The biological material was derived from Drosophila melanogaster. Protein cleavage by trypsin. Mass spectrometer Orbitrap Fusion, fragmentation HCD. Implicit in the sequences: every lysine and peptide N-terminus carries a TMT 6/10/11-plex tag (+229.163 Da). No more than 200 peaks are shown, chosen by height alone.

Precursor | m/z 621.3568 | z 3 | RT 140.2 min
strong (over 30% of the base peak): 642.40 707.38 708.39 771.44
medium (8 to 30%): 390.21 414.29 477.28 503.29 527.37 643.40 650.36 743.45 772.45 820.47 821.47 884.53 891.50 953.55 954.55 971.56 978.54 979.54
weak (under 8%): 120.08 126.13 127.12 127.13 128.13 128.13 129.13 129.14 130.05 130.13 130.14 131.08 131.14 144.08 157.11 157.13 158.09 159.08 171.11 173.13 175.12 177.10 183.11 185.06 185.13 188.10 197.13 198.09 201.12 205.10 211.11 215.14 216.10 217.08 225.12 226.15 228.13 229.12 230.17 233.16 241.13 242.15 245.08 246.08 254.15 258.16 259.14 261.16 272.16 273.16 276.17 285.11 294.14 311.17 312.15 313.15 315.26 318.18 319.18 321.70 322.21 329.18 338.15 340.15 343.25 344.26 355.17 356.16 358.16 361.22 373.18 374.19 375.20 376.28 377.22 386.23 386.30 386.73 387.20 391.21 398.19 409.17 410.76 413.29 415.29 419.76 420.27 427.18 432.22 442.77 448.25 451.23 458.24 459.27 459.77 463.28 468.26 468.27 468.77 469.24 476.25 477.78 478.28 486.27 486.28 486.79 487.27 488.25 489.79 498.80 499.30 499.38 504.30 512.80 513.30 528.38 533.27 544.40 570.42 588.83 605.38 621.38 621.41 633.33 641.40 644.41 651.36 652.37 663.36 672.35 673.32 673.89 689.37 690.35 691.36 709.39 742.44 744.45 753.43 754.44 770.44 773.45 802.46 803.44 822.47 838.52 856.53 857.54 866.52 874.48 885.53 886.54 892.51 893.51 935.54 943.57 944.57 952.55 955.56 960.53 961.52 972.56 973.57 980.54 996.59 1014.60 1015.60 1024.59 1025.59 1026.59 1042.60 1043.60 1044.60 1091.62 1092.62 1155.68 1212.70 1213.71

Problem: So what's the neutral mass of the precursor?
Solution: (m/z − 1.00728) × 3 = 1861.049 Da.

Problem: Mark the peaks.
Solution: 120.08 (imm. F) | 126.13 (reporter ion) | 127.12 (reporter ion) | 127.13 (reporter ion) | 128.13 (reporter ion) | 128.13 (reporter ion) | 129.13 (reporter ion) | 129.14 (reporter ion) | 130.13 (reporter ion) | 130.14 (reporter ion) | 131.08 (int(SA-CO)) | 131.14 (reporter ion) | 157.11 (y1-H2O) | 157.13 (int(AI-CO)) | 158.09 (y1-NH3) | 159.08 (int(SA)) | 171.11 (int(LG)) | 173.13 (int(LS-CO)) | 175.12 (y1) | 177.10 (int(GF-CO)) | 183.11 (int(LS-H2O)) | 185.13 (int(AI)) | 188.10 (int(NT-CO)) | 198.09 (int(NT-H2O)) | 201.12 (int(LS)) | 205.10 (int(GF)) | 216.10 (int(NT)) | 217.08 (int(DE-CO)) | 228.13 (int(LN)) | 229.12 (int(ID)) | 230.17 (cleaved tag) | 233.16 (int(FL-CO)) | 242.15 (int(ALG)) | 245.08 (int(DE)) | 246.08 (int(DE) M+1) | 254.15 (int(LSA-H2O)) | 258.16 (y2-H2O) | 259.14 (y2-NH3) | 261.16 (int(FL)) | 272.16 (int(LSA)) | 276.17 (y2) | 311.17 (int(LNT-H2O)) | 315.26 (a1) | 318.18 (int(LGF)) | 319.18 (int(LGF) M+1) | 329.18 (int(LNT)) | 340.15 (int(IDE-H2O)) | 343.25 (b1) | 344.26 (b1 M+1) | 358.16 (int(IDE)) | 373.18 (y3-NH3) | 374.19 (y3-NH3 M+1) | 375.20 (int(FLN)) | 386.30 (a2) | 390.21 (y3) | 391.21 (y3 M+1) | 414.29 (b2) | 415.29 (b2 M+1) | 432.22 (int(GFLN)) | 476.25 (int(FLNT)) | 486.27 (y4-NH3) | 487.27 (y4-NH3 M+1) | 499.38 (a3) | 503.29 (y4) | 504.30 (y4 M+1) | 527.37 (b3) | 528.38 (b3 M+1) | 633.33 (y5-NH3) | 642.40 (b4) | 643.40 (b4 M+1) | 644.41 (b4 M+2) | 650.36 (y5) | 651.36 (y5 M+1) | 652.37 (y5 M+2) | 689.37 (y6-H2O) | 690.35 (y6-NH3) | 691.36 (y6-NH3 M+1) | 707.38 (y6) | 708.39 (y6 M+1) | 709.39 (y6 M+2) | 743.45 (a5) | 744.45 (a5 M+1) | 753.43 (b5-H2O) | 754.44 (b5-H2O M+1) | 771.44 (b5) | 772.45 (b5 M+1) | 773.45 (b5 M+2) | 802.46 (y7-H2O) | 803.44 (y7-NH3) | 820.47 (y7) | 821.47 (y7 M+1) | 822.47 (y7 M+2) | 856.53 (a6) | 857.54 (a6 M+1) | 866.52 (b6-H2O) | 874.48 (y8-NH3) | 884.53 (b6) | 885.53 (b6 M+1) | 886.54 (b6 M+2) | 891.50 (y8) | 892.51 (y8 M+1) | 893.51 (y8 M+2) | 943.57 (a7) | 944.57 (a7 M+1) | 953.55 (b7-H2O) | 954.55 (b7-H2O M+1) | 955.56 (b7-H2O M+2) | 960.53 (y9-H2O) | 961.52 (y9-H2O M+1) | 971.56 (b7) | 972.56 (b7 M+1) | 973.57 (b7 M+2) | 978.54 (y9) | 979.54 (y9 M+1) | 980.54 (y9 M+2) | 1014.60 (a8) | 1015.60 (a8 M+1) | 1024.59 (b8-H2O) | 1025.59 (b8-H2O M+1) | 1026.59 (b8-H2O M+2) | 1042.60 (b8) | 1043.60 (b8 M+1) | 1044.60 (b8 M+2) | 1091.62 (y10) | 1092.62 (y10 M+1) | 1155.68 (b9) | 1212.70 (b10) | 1213.71 (b10 M+1)

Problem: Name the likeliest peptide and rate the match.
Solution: {"LAIDELSALGFLNTR": "very high, 99%"}